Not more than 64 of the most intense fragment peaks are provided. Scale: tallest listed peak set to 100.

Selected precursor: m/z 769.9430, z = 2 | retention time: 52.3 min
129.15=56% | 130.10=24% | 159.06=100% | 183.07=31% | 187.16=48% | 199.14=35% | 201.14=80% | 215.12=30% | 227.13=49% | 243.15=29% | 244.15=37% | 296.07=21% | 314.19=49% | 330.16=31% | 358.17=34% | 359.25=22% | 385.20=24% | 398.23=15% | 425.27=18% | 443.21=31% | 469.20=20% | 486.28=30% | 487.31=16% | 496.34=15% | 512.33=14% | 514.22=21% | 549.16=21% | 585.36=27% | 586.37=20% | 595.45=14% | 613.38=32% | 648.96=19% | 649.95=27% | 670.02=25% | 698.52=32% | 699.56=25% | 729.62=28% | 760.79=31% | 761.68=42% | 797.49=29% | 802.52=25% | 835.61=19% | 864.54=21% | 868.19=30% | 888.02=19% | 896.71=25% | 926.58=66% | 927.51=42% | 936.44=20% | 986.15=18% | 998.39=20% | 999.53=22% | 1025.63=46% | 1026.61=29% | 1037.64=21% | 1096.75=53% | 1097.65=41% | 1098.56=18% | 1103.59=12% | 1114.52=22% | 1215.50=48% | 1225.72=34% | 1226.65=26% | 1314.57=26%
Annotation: 129.15 [y1-H2O], 183.07 [b2-H2O], 201.14 [b2], 227.13 [y2-NH3], 244.15 [y2], 296.07 [b3-H2O], 314.19 [b3], 358.17 [y3], 425.27 [b4-H2O], 443.21 [b4], 469.20 [y4-NH3], 486.28 [y4], 496.34 [b5-H2O], 514.22 [b5], 585.36 [y5], 595.45 [b6-H2O], 613.38 [b6 or y11 2+], 670.02 [y12 2+], 698.52 [y6], 760.79 [prec-H2O 2+], 797.49 [y7], 926.58 [y8], 927.51 [y8 isotope], 936.44 [b9-H2O], 1025.63 [y9], 1026.61 [y9 isotope], 1096.75 [y10], 1097.65 [y10 isotope], 1225.72 [y11], 1226.65 [y11 isotope]
Proposed peptide: EALEAVEVLVKNPK
Confidence: high
Theoretical neutral mass: 1537.8716 Da | Precursor error: -0.1 ppm | Cleavages seen: 11 of 13 | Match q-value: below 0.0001 | Protein match: Cytoskeleton-associated protein 5 (Ckap5, A2AGT5) | Location: 298-311 | Protein's organism: Mus musculus | Precursor neutral mass: 1537.871 Da | Stretches of unproven order: E1-A2, P13-K14

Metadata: Species sampled: Mus musculus. Experimental condition: strain: TX1072 female embryonic stem cell line or derived clone; material: embryonic stem cell nuclear extract; extract: anti-FLAG immunoprecipitation, on-bead digest. The sample was digested using trypsin. Instrument: Orbitrap Fusion; fragmentation: HCD. Fragment tolerance: 0.5 m/z.